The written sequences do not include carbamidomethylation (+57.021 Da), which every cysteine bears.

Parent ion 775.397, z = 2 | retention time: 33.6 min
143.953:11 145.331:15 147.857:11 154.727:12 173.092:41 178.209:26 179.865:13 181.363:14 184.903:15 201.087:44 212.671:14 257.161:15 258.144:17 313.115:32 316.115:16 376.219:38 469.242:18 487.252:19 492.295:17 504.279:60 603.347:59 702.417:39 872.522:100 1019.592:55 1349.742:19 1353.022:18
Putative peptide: AEDNTFGLVVQTQK
Estimated probability: 99%
Other candidates: none close
PTMs: none; Molecular formula: C67H108N18O24; Calculated monoisotopic mass: 1548.7784 Da; Share of listed intensity explained: 68%; Bond coverage: 8 of 13; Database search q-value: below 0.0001; Species: Flavobacterium johnsoniae; Neutral mass: 1548.779 Da; Order not shown by the fragments: A1-E2, N4-T5, G7-L8, T12-K14
Ions assigned:
143.953 11 ?
145.331 15 ?
147.857 11 ?
154.727 12 ?
173.092 41 a2
178.209 26 ?
179.865 13 ?
181.363 14 ?
184.903 15 ?
201.087 44 b2
212.671 14 ?
257.161 15 y2-H2O
258.144 17 y2-NH3
313.115 32 ?
316.115 16 b3
376.219 38 y3
469.242 18 ?
487.252 19 y4-NH3
492.295 17 ?
504.279 60 y4
603.347 59 y5
702.417 39 y6
872.522 100 y8
1019.592 55 y9
1349.742 19 ?
1353.022 18 ?

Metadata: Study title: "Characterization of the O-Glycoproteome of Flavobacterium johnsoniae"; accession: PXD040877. The sample is from Flavobacterium johnsoniae UW101. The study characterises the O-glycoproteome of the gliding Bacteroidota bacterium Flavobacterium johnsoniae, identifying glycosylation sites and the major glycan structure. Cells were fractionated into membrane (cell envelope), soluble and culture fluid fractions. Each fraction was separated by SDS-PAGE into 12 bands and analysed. The sample: strain: UW101; extract: SDS-PAGE gel bands, trypsin digest. The peptides come from proteins digested with trypsin. The mass spectrometer used for acquisition was Orbitrap Fusion Lumos.